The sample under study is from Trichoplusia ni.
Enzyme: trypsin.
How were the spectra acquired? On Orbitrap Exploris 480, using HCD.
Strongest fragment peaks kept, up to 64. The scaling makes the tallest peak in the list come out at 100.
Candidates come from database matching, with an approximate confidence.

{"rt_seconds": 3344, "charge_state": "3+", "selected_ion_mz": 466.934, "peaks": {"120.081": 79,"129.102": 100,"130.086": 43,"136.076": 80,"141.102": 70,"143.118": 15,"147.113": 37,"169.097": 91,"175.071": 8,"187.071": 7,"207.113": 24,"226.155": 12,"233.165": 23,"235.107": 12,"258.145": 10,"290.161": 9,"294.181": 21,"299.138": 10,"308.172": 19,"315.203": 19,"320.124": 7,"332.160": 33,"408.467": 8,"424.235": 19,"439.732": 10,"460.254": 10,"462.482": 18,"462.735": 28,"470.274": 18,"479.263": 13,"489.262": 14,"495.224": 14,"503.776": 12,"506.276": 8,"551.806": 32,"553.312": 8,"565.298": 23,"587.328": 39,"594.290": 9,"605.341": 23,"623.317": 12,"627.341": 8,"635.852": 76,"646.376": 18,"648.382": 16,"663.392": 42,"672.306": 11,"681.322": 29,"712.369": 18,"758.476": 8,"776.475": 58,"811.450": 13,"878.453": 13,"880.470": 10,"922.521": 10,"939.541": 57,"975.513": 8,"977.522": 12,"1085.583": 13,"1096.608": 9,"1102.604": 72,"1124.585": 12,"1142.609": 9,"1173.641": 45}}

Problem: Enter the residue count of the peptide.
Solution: A total of 11 residues.

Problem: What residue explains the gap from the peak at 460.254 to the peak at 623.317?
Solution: They sit 163.063 apart, and that matches tyrosine (Y) (residue mass 163.063).

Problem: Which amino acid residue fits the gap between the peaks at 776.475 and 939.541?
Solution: The peaks are 163.066 apart, matching tyrosine (Y) with residue mass 163.063.

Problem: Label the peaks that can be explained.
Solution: 147.113 -> y1 +K | 294.181 -> y2 +F | 663.392 -> y5 +NRV | 776.475 -> y6 +L | 939.541 -> y7 +Y | 470.274 -> y7^2 | 1102.604 -> y8 +Y | 551.806 -> y8^2 | 1173.641 -> y9 +A | 587.328 -> y9^2 | 635.852 -> y10^2 +P | 424.235 -> y10^3 | 226.155 -> b2 +KP | 460.254 -> b4 +AY | 623.317 -> b5 +Y | 503.776 -> b8^2 +LNR | 553.312 -> b9^2 +V | 129.102 -> y1-H2O | 130.086 -> y1-NH3 | 922.521 -> y7-NH3 | 1085.583 -> y8-NH3 | 627.341 -> y10-NH3^2 | 141.102 -> int. PA-CO | 169.097 -> int. PA | 207.113 -> int. AY-CO | 235.107 -> int. AY | 332.160 -> int. PAY | 495.224 -> int. PAYY | 120.081 -> immonium F | 136.076 -> immonium Y

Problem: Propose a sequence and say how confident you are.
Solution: KPAYYLNRVFK
Estimated probability: 0.99